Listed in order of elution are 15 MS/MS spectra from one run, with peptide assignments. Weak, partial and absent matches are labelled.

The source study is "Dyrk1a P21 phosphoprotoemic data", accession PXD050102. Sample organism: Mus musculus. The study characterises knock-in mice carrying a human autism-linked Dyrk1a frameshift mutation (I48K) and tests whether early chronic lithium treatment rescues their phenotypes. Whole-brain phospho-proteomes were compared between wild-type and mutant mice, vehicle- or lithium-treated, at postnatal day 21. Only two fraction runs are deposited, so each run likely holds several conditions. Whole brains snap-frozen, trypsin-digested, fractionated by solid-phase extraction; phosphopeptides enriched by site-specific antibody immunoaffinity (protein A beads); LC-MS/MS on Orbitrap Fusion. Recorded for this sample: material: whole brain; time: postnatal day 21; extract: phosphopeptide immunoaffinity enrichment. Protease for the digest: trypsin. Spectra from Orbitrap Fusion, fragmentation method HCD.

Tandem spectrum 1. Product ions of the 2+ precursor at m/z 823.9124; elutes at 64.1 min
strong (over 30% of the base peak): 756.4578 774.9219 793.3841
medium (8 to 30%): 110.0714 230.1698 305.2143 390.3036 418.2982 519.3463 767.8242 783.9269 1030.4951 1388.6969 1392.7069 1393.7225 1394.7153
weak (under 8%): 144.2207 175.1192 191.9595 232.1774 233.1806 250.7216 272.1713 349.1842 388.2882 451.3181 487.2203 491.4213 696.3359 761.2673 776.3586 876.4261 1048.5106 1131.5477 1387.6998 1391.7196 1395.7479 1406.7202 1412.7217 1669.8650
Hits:
1) [+304.2071]-ITPGT[+79.9663]PPSYSSR, firm
Mods: a TMTpro tag on the N-terminus and phosphorylation on T5
Monoisotopic mass: 1645.8037 Da
Explained intensity: 63%
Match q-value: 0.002
Order not fixed by the main ion series: P3-T5, P7-Y9
Annotation: 175.1192 (y(1)+) | 349.1842 (y(3)+) | 696.3359 (y(6)+) | 793.3841 (y(7)+) | 418.2982 (b(1)+) | 519.3463 (b(2)+) | 776.3586 (y(7)-NH3+) | 876.4261 (y(8)-H3PO4+) | 1030.4951 (y(10)-H3PO4+) | 1131.5477 (y(11)-H3PO4+) | 756.4578 (b(5)-H3PO4+) | 390.3036 (a(1)+) | 774.9219 (p-H3PO4++) | 305.2143 (tag ion)

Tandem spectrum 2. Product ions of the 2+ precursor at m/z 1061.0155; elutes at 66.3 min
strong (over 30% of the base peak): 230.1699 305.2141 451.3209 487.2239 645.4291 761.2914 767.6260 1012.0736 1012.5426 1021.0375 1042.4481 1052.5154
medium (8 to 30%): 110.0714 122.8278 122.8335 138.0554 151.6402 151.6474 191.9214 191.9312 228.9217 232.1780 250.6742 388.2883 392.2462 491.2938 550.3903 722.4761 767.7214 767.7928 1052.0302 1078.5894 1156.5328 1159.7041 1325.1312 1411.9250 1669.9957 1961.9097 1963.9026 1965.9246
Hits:
1) [+304.2071]-SSSSC[+57.0215]NDLY[+79.9663]ATVK[+304.2071] selected as M+1, fair
Annotation: 451.3209 (y(1)+) | 550.3903 (y(2)+) | 722.4761 (y(4)+) | 1078.5894 (y(6)+) | 392.2462 (b(1)+) | 1042.4481 (b(7)+) | 305.2141 (tag ion)

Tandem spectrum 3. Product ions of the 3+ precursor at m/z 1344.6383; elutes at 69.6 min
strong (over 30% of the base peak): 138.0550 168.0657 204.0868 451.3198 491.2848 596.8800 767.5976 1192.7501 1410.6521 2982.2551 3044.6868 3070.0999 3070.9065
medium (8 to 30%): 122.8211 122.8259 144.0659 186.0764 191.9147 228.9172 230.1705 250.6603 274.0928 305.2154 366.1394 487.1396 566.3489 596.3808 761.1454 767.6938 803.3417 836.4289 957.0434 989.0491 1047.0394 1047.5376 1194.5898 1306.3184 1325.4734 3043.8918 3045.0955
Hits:
1) [+304.2071]-GGSLGC[+57.0215]QTETDPDTQSPPYM[+15.9949]GATS[+79.9663]PPK[+304.2071]DK[+304.2071] selected as M+1, fair
2) [+304.2071]-GGSLGC[+57.0215]QTETDPDTQSPPY[+79.9663]M[+15.9949]GATSPPK[+304.2071]DK[+304.2071] selected as M+1, speculative
3) [+304.2071]-GGSLGC[+57.0215]QTETDPDTQSPPYM[+15.9949]GAT[+79.9663]SPPK[+304.2071]DK[+304.2071] selected as M+1, speculative
The site of the modification is ambiguous.
Annotation under the best match: 451.3198 (y(1)+) | 566.3489 (y(2)+) | 1192.7501 (y(5)+) | 596.8800 (y(5)++) | 1047.0394 (y(13)++) | 836.4289 (b(6)+) | 1194.5898 (b(9)+) | 1410.6521 (b(11)+) | 1047.5376 (b(8)-H2O+) | 305.2154 (tag ion)

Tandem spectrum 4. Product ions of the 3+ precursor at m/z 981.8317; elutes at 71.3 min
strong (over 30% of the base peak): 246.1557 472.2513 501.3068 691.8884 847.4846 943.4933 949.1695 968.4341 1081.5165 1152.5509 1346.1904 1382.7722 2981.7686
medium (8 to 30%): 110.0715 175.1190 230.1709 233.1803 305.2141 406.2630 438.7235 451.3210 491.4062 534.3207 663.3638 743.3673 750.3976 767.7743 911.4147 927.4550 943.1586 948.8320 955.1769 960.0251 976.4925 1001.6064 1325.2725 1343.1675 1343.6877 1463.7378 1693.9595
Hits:
1) [+304.2071]-TQ[+0.9840]ESC[+57.0215]GIAPLTPS[+79.9663]QSPK[+304.2071]PEAR, good
Mods: a TMTpro tag on the N-terminus, deamidation on Q2, carbamidomethylation on C5, phosphorylation on S13 and a TMTpro tag on K17
Monoisotopic mass: 2942.4706 Da
Explained intensity: 60%
Order not fixed by the main ion series: Q2-C5, P9-T11, P12-S15, P16-K17, P18-E19
Annotation: 175.1190 (y(1)+) | 246.1557 (y(2)+) | 472.2513 (y(4)+) | 1001.6064 (y(6)+) | 501.3068 (y(6)++) | 406.2630 (b(1)+) | 911.4147 (b(5)+) | 968.4341 (b(6)+) | 1081.5165 (b(7)+) | 1152.5509 (b(8)+) | 1463.7378 (b(11)+) | 1382.7722 (y(10)-H3PO4+) | 691.8884 (y(10)-H3PO4++) | 1693.9595 (y(13)-H3PO4+) | 847.4846 (y(13)-H3PO4++) | 949.1695 (p-H3PO4+++) | 305.2141 (tag ion)

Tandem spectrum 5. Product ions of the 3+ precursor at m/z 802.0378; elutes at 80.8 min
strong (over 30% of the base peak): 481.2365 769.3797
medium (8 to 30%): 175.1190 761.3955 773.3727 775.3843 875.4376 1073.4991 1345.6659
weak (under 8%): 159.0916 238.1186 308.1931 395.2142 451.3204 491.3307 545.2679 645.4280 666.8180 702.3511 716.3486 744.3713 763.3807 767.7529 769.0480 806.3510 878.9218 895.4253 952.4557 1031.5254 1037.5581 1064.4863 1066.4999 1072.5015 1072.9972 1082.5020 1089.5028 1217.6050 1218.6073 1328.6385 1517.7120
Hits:
1) [+304.2071]-SGS[+79.9663]RN[+0.9840]GDQWGVNPGGFVER, good
Mods: a TMTpro tag on the N-terminus, phosphorylation on S3 and deamidation on N5
Monoisotopic mass: 2403.0929 Da
Explained intensity: 71%
Order not fixed by the main ion series: S1-N5, G6-D7, G10-V11, P13-E18
Annotation: 175.1190 (y(1)+) | 761.3955 (y(7)+) | 875.4376 (y(8)+) | 1031.5254 (y(10)+) | 1217.6050 (y(11)+) | 1345.6659 (y(12)+) | 1517.7120 (y(14)+) | 744.3713 (y(7)-NH3+) | 1328.6385 (y(12)-NH3+) | 395.2142 (b(5)-H3PO4++) | 481.2365 (b(7)-H3PO4++) | 545.2679 (b(8)-H3PO4++) | 666.8180 (b(10)-H3PO4++) | 716.3486 (b(11)-H3PO4++) | 773.3727 (b(12)-H3PO4++) | 878.9218 (b(15)-H3PO4++) | 952.4557 (b(16)-H3PO4++) | 1066.4999 (b(18)-H3PO4++) | 769.3797 (p-H3PO4+++) | 159.0916 (imm(W)) | 1218.6073 (y(11)+ 13C)

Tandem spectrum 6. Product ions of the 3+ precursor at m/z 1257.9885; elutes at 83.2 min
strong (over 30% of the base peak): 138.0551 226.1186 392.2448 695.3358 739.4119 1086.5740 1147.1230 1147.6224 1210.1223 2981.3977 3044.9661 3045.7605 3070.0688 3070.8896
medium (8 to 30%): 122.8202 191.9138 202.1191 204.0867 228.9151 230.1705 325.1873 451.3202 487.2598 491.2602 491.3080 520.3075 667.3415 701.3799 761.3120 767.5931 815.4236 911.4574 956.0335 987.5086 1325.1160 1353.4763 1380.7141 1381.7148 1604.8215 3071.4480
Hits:
1) [+304.2071]-SPPDQSAVPNT[+79.9663]PPSTPVK[+304.2071]LEEGDGC[+57.0215]AK[+304.2071] selected as M+1, good
Mods: a TMTpro tag on the N-terminus, phosphorylation on T11, a TMTpro tag on K18, carbamidomethylation on C25 and a TMTpro tag on K27
Monoisotopic mass: 3769.9056 Da
Explained intensity: 37%
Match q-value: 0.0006
Order not fixed by the main ion series: P2-D4, Q5-A7, P9-T11, P12-T15, P16-E21, G22-D23, G24-A26
Annotation: 451.3202 (y(1)+) | 739.4119 (y(4)+) | 911.4574 (y(6)+) | 956.0335 (y(12)++) | 1147.1230 (y(16)++) | 392.2448 (b(1)+) | 701.3799 (b(4)+) | 987.5086 (b(7)+) | 1086.5740 (b(8)+) | 1380.7141 (b(11)-H3PO4+) | 1147.6224 (y(16)++ 13C) | 1381.7148 (b(11)-H3PO4+ 13C)

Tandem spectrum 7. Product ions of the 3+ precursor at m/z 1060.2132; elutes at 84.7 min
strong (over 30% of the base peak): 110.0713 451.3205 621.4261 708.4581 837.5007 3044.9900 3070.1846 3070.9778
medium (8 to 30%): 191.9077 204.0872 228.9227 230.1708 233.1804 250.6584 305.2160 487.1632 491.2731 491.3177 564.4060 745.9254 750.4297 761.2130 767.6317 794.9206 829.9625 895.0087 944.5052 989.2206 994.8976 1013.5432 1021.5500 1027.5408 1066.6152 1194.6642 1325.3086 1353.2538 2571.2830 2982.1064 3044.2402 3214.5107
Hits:
1) [+304.2071]-QK[+304.2071]S[+79.9663]ATSLS[+79.9663]N[+0.9840]GGAIQTQESGIK[+304.2071], fair
Annotation: 451.3205 (y(1)+) | 564.4060 (y(2)+) | 621.4261 (y(3)+) | 708.4581 (y(4)+) | 837.5007 (y(5)+) | 1066.6152 (y(7)+) | 1194.6642 (y(8)+) | 794.9206 (b(9)-H3PO4++) | 305.2160 (tag ion)

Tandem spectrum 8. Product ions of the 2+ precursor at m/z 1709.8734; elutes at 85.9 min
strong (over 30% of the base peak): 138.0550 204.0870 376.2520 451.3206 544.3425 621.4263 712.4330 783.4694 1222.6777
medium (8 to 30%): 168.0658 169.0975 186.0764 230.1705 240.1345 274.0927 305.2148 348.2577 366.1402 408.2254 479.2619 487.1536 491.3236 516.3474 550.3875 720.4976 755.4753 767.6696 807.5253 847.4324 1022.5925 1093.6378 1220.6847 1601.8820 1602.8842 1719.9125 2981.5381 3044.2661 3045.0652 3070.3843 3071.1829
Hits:
1) [+304.2071]-APAPAAPAAAEPQ[+0.9840]AEAPAAAAS[+79.9663]SEQSVAVK[+304.2071], speculative
2) [+304.2071]-APAPAAPAAAEPQAEAPAAAASS[+79.9663]EQSVAVK[+304.2071] selected as M+1, speculative
3) [+304.2071]-APAPAAPAAAEPQAEAPAAAAS[+79.9663]SEQSVAVK[+304.2071] selected as M+1, speculative
Annotation under the best match: 451.3206 (y(1)+) | 550.3875 (y(2)+) | 621.4263 (y(3)+) | 720.4976 (y(4)+) | 807.5253 (y(5)+) | 376.2520 (b(1)+) | 544.3425 (b(3)+) | 712.4330 (b(5)+) | 783.4694 (b(6)+) | 1022.5925 (b(9)+) | 1093.6378 (b(10)+) | 1222.6777 (b(11)+) | 1220.6847 (y(9)-H3PO4+) | 1601.8820 (y(14)-H3PO4+) | 348.2577 (a(1)+) | 516.3474 (a(3)+) | 755.4753 (a(6)+) | 169.0975 (PA internal) | 240.1345 (APA internal) | 408.2254 (PAPAA internal) | 479.2619 (PAAPAA internal) | 305.2148 (tag ion) | 1602.8842 (y(14)-H3PO4+ 13C)

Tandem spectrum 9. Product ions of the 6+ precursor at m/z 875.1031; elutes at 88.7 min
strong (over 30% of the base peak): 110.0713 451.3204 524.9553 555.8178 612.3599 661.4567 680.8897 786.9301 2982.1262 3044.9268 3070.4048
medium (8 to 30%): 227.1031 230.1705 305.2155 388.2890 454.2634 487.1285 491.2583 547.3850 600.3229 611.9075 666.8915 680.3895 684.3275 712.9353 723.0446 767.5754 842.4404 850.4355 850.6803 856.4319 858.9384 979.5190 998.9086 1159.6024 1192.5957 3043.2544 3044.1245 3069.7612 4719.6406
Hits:
1) [+304.2071]-EK[+304.2071]EDLHPDPEVQS[+79.9663]AK[+304.2071]DETFGEYS[+79.9663]DSDEK[+304.2071]PLK[+304.2071] selected as M+2, tentative
2) [+304.2071]-EK[+304.2071]EDLHPDPEVQSAK[+304.2071]DET[+79.9663]FGEYS[+79.9663]DSDEK[+304.2071]PLK[+304.2071] selected as M+2, speculative
The site of the modification is ambiguous.
Annotation under the best match: 451.3204 (y(1)+) | 661.4567 (y(3)+) | 547.3850 (y(4)++) | 611.9075 (y(5)++) | 712.9353 (y(7)++) | 555.8178 (b(4)++) | 612.3599 (b(5)++) | 680.8897 (b(6)++) | 454.2634 (b(6)+++) | 786.9301 (b(8)++) | 524.9553 (b(8)+++) | 600.3229 (b(10)+++) | 979.5190 (y(12)-H3PO4++) | 227.1031 (PE internal) | 110.0713 (imm(H)) | 305.2155 (tag ion)

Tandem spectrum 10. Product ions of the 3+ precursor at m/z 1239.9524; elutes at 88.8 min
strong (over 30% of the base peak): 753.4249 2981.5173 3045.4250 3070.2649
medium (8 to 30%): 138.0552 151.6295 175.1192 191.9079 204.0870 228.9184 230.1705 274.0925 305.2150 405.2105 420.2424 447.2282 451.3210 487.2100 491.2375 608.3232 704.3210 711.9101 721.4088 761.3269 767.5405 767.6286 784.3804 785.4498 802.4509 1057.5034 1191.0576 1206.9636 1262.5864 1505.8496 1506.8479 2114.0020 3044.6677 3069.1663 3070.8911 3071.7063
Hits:
1) [+304.2071]-DTSLPK[+304.2071]GDT[+79.9663]PPPETITDTNLETPSDTER selected as M+2, good
Mods: a TMTpro tag on the N-terminus, a TMTpro tag on K6 and phosphorylation on T9
Monoisotopic mass: 3714.8010 Da
Explained intensity: 33%
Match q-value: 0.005
Order not fixed by the main ion series: T2-S3, P5-D8, T9-D17, T18-T22, P23-D25, T26-E27
Annotation: 175.1192 (y(1)+) | 405.2105 (y(3)+) | 704.3210 (y(6)+) | 1262.5864 (y(11)+) | 420.2424 (b(1)+) | 608.3232 (b(3)+) | 721.4088 (b(4)+) | 711.9101 (b(8)++) | 1505.8496 (b(9)-H3PO4+) | 753.4249 (b(9)-H3PO4++) | 305.2150 (tag ion) | 1506.8479 (b(9)-H3PO4+ 13C)

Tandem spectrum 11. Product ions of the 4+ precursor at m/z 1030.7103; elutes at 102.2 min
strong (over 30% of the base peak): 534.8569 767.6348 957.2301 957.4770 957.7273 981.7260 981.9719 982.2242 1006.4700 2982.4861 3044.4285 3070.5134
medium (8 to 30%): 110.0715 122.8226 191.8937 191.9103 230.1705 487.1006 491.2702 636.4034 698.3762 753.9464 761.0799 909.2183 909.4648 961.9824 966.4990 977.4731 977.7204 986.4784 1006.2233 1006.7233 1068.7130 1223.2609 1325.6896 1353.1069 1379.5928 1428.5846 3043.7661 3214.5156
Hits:
1) [+304.2071]-ALFK[+304.2071]PPEDS[+79.9663]QDDES[+79.9663]DS[+79.9663]DAEEEQTTK[+304.2071]R, speculative
Annotation: 698.3762 (y(9)++) | 636.4034 (b(3)+) | 1068.7130 (b(4)+) | 534.8569 (b(4)++) | 753.9464 (b(8)++) | 1006.2233 (p-H3PO4++++) | 1006.4700 (p-H3PO4++++ 13C) | 1006.7233 (p-H3PO4++++ 13C2)

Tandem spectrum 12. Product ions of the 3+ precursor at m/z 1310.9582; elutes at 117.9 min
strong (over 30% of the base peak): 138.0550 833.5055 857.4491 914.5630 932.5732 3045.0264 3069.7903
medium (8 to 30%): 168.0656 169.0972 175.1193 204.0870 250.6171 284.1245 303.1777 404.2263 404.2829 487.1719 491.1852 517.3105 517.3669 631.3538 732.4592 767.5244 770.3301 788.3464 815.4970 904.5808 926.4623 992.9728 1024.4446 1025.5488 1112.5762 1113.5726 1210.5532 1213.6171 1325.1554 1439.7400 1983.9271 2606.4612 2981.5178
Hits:
1) [+304.2071]-VLSQTVPSSGTNGVSMPADC[+57.0215]TGPATSVS[+79.9663]PENLTQR selected as M+1, tentative
2) [+304.2071]-VLSQTVPSSGTN[+0.9840]GVSMPADC[+57.0215]TGPATSVS[+79.9663]PENLTQR, tentative
Either deamidation, or the instrument picked a heavier isotope.
Annotation under the best match: 175.1193 (y(1)+) | 303.1777 (y(2)+) | 404.2263 (y(3)+) | 517.3105 (y(4)+) | 631.3538 (y(5)+) | 857.4491 (y(7)+) | 1024.4446 (y(8)+) | 1210.5532 (y(10)+) | 404.2829 (b(1)+) | 517.3669 (b(2)+) | 732.4592 (b(4)+) | 833.5055 (b(5)+) | 932.5732 (b(6)+) | 926.4623 (y(8)-H3PO4+) | 1025.5488 (y(9)-H3PO4+) | 1112.5762 (y(10)-H3PO4+) | 1213.6171 (y(11)-H3PO4+) | 815.4970 (b(5)-H2O+) | 914.5630 (b(6)-H2O+) | 904.5808 (a(6)+) | 169.0972 (PA internal) | 284.1245 (PAD internal) | 1113.5726 (y(10)-H3PO4+ 13C)

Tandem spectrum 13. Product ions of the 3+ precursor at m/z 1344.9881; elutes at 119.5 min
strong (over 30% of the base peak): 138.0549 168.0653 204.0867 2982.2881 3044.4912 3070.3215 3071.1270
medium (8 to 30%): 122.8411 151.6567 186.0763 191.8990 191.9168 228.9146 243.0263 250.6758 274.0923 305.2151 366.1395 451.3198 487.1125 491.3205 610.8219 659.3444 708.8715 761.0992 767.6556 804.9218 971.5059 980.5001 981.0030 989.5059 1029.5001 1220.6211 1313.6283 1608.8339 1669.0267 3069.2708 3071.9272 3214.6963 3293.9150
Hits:
1) [+304.2071]-TLGSQS[+79.9663]FNTSDSTMLTPPSSPPPPPPPNEEPATLR selected as M+1, speculative
2) [+304.2071]-TLGSQSFNTSDSTMLTPPSS[+79.9663]PPPPPPPNEEPATLR selected as M+1, speculative
3) [+304.2071]-TLGS[+79.9663]QSFNTSDSTMLTPPSSPPPPPPPNEEPATLR selected as M+1, speculative
4) [+304.2071]-TLGSQSFNTSDSTMLT[+79.9663]PPSSPPPPPPPNEEPATLR selected as M+1, speculative
The site of the modification is ambiguous.
Annotation under the best match: 1220.6211 (y(11)+) | 610.8219 (y(11)++) | 659.3444 (y(12)++) | 1608.8339 (y(15)+) | 804.9218 (y(15)++) | 980.5001 (y(19)-NH3++) | 305.2151 (tag ion) | 981.0030 (y(19)-NH3++ 13C)

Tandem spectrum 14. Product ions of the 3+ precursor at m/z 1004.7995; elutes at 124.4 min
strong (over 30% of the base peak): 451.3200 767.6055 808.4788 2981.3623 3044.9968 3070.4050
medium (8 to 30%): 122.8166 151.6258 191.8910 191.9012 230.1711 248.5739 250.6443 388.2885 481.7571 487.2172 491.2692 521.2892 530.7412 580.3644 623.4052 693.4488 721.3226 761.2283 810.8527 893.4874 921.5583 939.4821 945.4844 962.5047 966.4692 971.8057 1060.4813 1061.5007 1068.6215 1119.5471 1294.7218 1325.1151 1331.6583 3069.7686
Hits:
1) [+304.2071]-TDRS[+79.9663]FS[+79.9663]PSSQC[+57.0215]PEFLDLEK[+304.2071] selected as M+1, good
2) [+304.2071]-TDRS[+79.9663]FS[+79.9663]PSSQ[+0.9840]C[+57.0215]PEFLDLEK[+304.2071], speculative
Either deamidation, or the instrument picked a heavier isotope.
Mods: a TMTpro tag on the N-terminus, phosphorylation on S4, phosphorylation on S6, carbamidomethylation on C11 and a TMTpro tag on K19
Monoisotopic mass: 3010.3682 Da
Explained intensity: 30%
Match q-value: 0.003
Order not fixed by the main ion series: T1-D2, R3-C11, P12-E13
Annotation under the best match: 451.3200 (y(1)+) | 580.3644 (y(2)+) | 693.4488 (y(3)+) | 808.4788 (y(4)+) | 921.5583 (y(5)+) | 1068.6215 (y(6)+) | 1294.7218 (y(8)+) | 521.2892 (b(2)+) | 893.4874 (b(5)-H3PO4+) | 1060.4813 (b(6)-H3PO4+) | 530.7412 (b(6)-H3PO4++) | 971.8057 (p-H3PO4+++)

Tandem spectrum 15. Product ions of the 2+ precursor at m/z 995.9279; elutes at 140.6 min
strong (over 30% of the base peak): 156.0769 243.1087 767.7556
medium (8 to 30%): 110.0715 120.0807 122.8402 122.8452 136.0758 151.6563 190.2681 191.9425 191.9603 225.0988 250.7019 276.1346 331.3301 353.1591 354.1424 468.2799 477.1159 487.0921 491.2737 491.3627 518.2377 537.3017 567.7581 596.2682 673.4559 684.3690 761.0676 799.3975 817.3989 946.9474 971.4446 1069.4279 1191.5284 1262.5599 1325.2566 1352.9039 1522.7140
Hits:
1) [+304.2071]-YS[+79.9663]FDGDYGALFQSH, firm
Mods: a TMTpro tag on the N-terminus and phosphorylation on S2
Monoisotopic mass: 1989.8471 Da
Explained intensity: 60%
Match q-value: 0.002
Order not fixed by the main ion series: S2-D6, Y7-L10, F11-Q12
Annotation: 156.0769 (y(1)+) | 243.1087 (y(2)+) | 518.2377 (y(4)+) | 468.2799 (b(1)+) | 1069.4279 (b(6)+) | 225.0988 (y(2)-H2O+) | 353.1591 (y(3)-H2O+) | 354.1424 (y(3)-NH3+) | 596.2682 (y(11)-H2O++) | 537.3017 (b(2)-H3PO4+) | 684.3690 (b(3)-H3PO4+) | 799.3975 (b(4)-H3PO4+) | 971.4446 (b(6)-H3PO4+) | 1191.5284 (b(8)-H3PO4+) | 1262.5599 (b(9)-H3PO4+) | 1522.7140 (b(11)-H3PO4+) | 946.9474 (p-H3PO4++) | 276.1346 (FQ internal) | 110.0715 (imm(H)) | 120.0807 (imm(F)) | 136.0758 (imm(Y))